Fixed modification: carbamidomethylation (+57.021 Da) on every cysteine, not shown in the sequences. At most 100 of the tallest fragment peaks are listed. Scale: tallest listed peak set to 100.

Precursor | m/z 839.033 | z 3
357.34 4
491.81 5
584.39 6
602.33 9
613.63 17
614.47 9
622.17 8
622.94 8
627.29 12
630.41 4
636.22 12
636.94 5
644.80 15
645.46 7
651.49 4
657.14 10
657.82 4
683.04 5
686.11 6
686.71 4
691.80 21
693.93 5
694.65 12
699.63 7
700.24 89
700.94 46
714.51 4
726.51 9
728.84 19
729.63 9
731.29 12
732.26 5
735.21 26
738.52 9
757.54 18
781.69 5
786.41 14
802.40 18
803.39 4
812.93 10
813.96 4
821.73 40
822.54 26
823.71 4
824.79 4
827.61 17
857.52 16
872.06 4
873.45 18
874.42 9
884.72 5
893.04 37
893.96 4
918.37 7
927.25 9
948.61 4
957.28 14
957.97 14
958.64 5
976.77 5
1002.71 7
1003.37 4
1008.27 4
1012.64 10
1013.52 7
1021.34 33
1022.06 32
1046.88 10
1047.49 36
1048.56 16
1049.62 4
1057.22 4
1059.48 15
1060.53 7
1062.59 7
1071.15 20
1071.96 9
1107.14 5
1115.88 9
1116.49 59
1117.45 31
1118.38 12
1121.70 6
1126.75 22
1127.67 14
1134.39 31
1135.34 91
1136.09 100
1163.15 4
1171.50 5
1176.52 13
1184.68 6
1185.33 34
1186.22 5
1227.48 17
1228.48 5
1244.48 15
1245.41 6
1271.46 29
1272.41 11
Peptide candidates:
  [Acetyl]-MEDERNTESHQGGEAAEQVEVK (near certain, 99%)
Calculated monoisotopic mass: 2514.0929 Da
Intensity explained: 54%
Cleavages seen: 17 of 21
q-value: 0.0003
Observed mass: 2514.077 Da
Labelled peaks:
ion	m/z
y5-H2O	584.39
y5	602.33
y12++	622.94
b10++	636.22
y18+++	657.14
b11++ or y19+++	700.24
b12++	728.84
y6	731.29
y6 iso1	732.26
y20+++	738.52
b13++ or b20+++	757.54
y7	802.40
y7 iso1	803.39
b14-H2O++	812.93
b14++	821.73
b15++	857.52
y8	873.45
y8 iso1	874.42
b16++	893.04
b7	918.37
b17++	957.28
b18++	1021.34
b8	1047.49
b8 iso1	1048.56
y10	1059.48
y10 iso1	1060.53
b19++	1071.15
y20++	1107.14
y11	1116.49
y11 iso1	1117.45
b9	1134.39
b20++	1135.34
y21++	1171.50
b21++	1185.33
y12	1244.48
y12 iso1	1245.41
b10	1271.46
b10 iso1	1272.41

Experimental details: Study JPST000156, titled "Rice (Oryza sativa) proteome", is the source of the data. Source species: Oryza sativa. Sample details: material: undifferentiated cultured cells; extract: tryptic digest; fraction: IEF fraction 1. Proteins were subjected to digestion with trypsin. Source instrument: LTQ Orbitrap. Fragments were measured at unit resolution, so match them within 0.5 m/z.